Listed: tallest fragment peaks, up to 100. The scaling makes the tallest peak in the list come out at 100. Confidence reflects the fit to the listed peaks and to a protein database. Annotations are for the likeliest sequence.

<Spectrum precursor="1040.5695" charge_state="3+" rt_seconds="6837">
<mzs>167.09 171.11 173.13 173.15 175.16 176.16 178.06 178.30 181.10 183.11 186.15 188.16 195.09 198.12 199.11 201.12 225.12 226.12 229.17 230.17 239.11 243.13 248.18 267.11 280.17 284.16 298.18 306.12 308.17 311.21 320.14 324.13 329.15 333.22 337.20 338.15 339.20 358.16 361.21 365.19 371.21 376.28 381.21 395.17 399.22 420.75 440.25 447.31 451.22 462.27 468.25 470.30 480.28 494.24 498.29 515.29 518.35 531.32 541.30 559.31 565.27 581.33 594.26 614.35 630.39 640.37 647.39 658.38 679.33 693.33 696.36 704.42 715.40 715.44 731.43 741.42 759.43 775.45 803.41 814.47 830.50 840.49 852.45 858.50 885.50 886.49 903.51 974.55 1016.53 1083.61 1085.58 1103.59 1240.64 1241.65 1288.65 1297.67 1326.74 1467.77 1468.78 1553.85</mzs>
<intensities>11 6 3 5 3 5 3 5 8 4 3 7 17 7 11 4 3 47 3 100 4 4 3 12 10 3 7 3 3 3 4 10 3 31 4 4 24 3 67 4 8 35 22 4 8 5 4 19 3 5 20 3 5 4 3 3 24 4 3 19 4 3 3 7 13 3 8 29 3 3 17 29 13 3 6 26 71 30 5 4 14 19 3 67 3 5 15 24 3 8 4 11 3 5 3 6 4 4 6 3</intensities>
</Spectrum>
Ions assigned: 376.28 y1, 447.31 y2, 518.35 y3, 647.39 y4, 704.42 y5, 775.45 y6, 903.51 y7, 974.55 y8, 1103.59 y9, 1240.64 y10, 1297.67 y11, 1467.77 y13, 361.21 b1, 559.31 b3, 658.38 b4, 759.43 b5, 858.50 b6, 1083.61 b8, 1553.85 b12, 885.50 y7-H2O, 886.49 y7-NH3, 1085.58 y9-H2O, 440.25 b2-H2O, 541.30 b3-H2O, 640.37 b4-H2O, 741.42 b5-H2O, 840.49 b6-H2O, 333.22 a1, 531.32 a3, 630.39 a4, 731.43 a5, 830.50 a6, 167.09 int(GH-CO), 171.11 int(GL), 173.13 int(TV-CO), 181.10 int(PT-H2O), 183.11 int(TV-H2O), 195.09 int(GH), 198.12 int(PQ-CO), 199.11 int(PT), 201.12 int(TV), 225.12 int(LE-H2O), 226.12 int(PQ), 239.11 int(HE-CO), 243.13 int(LE), 267.11 int(HE), 280.17 int(PTV-H2O), 298.18 int(PTV), 306.12 int(GHE-H2O), 308.17 int(LGH), 320.14 int(HEA-H2O), 324.13 int(GHE), 329.15 int(EAQ), 338.15 int(HEA), 339.20 int(PQL), 358.16 int(ELD), 365.19 int(GLGH), 395.17 int(GHEA), 399.22 int(PTVT), 468.25 int(PQLE), 498.29 int(PTVTV), 581.33 int(PQLEL), 696.36 int(PQLELD), 230.17 whole tag, 1241.65 y10 M+1, 1468.78 y13 M+1
Interpretation: (tmt)-MPTVTVPQLELDVGLGHEAQAGEAAK(tmt) [99%]
Mods: a TMT 6/10/11-plex tag on the N-terminus and a TMT 6/10/11-plex tag on K26; Calculated mass: 3118.6738 Da; Mass error: +4.1 ppm; Matched intensity: 86%; Bonds covered: 19 of 25; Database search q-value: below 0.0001; Species: Mus musculus; Measured neutral mass: 3118.687 Da; Residues whose order the peaks leave open: P2-T3, P7-Q8, L9-D12, G14-L15

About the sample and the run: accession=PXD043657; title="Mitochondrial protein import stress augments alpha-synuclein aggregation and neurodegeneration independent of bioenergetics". Material from Mus musculus was analysed. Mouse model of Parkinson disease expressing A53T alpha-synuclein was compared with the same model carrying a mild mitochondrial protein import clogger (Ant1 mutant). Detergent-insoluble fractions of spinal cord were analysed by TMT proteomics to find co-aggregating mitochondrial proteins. Digestion was done with trypsin. Measurements were performed with Orbitrap Fusion Lumos as the instrument.